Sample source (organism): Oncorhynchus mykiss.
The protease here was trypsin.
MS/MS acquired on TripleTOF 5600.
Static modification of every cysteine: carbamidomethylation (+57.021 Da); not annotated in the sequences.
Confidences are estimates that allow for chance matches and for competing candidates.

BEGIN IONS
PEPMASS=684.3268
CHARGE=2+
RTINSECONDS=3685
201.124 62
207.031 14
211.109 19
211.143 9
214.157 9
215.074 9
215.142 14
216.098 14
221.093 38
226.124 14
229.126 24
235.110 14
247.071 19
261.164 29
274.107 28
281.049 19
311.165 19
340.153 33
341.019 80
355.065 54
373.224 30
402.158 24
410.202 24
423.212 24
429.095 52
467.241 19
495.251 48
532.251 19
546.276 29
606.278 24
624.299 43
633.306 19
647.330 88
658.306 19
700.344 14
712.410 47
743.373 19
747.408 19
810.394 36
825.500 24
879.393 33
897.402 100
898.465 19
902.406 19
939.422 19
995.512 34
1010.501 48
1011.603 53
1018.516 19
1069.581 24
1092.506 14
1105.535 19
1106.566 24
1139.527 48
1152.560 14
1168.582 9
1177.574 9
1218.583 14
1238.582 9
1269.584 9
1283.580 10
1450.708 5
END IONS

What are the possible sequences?
EVELSWESFNK
Match probability: 99%

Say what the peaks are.
495.251 = y4 | 624.299 = y5 | 810.394 = y6 | 897.402 = y7 | 1010.501 = y8 | 1139.527 = y9 | 1238.582 = y10 | 606.278 = y5-H2O | 879.393 = y7-H2O | 211.109 = b2-H2O | 340.153 = b3-H2O | 201.124 = a2

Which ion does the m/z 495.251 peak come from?
The signal at m/z 495.251 corresponds to y4, namely the last 4 residues (SFNK), charge 1+.

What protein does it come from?
Macrophage-capping protein (LOC110531827, A0A8C7P5M9), residues 150 to 160.